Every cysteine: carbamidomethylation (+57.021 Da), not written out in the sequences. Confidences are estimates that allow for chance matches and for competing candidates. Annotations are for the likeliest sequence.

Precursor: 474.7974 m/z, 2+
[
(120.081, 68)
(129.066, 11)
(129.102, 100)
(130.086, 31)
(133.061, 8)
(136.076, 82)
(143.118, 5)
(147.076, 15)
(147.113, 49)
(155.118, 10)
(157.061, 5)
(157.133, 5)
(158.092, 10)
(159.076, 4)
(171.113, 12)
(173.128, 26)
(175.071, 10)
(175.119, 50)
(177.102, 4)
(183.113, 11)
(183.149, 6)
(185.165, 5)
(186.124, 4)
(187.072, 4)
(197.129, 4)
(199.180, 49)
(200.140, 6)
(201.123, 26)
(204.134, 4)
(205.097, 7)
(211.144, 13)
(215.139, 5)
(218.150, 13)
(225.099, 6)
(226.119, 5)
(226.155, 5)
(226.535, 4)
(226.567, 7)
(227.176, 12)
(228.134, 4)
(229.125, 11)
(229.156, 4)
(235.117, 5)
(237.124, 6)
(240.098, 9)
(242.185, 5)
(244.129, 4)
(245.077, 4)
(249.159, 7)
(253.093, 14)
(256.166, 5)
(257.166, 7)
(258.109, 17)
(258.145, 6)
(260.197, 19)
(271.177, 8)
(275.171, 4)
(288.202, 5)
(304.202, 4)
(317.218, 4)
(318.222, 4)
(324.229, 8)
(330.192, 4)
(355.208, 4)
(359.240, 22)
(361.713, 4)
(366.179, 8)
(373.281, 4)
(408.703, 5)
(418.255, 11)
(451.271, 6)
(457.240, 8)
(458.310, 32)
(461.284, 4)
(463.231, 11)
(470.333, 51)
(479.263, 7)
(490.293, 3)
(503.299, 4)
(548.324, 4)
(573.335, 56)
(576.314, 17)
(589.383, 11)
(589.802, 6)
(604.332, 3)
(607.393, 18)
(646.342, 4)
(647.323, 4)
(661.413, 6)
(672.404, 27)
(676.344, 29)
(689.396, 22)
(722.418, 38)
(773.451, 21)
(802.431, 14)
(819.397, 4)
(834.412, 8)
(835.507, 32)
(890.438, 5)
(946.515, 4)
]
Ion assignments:
* 147.113 = y1
* 260.197 = y2
* 373.281 = y3
* 470.333 = y4
* 607.393 = y5
* 304.202 = y5^2
* 722.418 = y6
* 361.713 = y6^2
* 835.507 = y7
* 418.255 = y7^2
* 227.176 = b2
* 479.263 = b4
* 576.314 = b5
* 689.396 = b6
* 129.102 = y1-18
* 130.086 = y1-17
* 242.185 = y2-18
* 199.180 = a2
* 324.229 = PLL internal
* 366.179 = LDH internal
* 461.284 = HPLL internal
* 463.231 = LDHP internal
ID: ILDHPLLK
Estimated confidence: confident, 99%
Other candidates: none in contention
Mass error: -0.2 ppm
Bonds covered: 7 of 7
Protein match: Pantothenate synthetase (panC, H9UED8)
Taxon: Fervidobacterium pennivorans
Measured neutral mass: 947.580 Da
Stretches of unproven order: none

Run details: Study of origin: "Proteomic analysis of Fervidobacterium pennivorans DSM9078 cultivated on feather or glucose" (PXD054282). Sample organism: Fervidobacterium pennivorans DSM 9078. Sample details: strain: DSM 9078; genome: CP003260. Proteins were subjected to digestion with trypsin. The spectra were recorded on Orbitrap Exploris 480.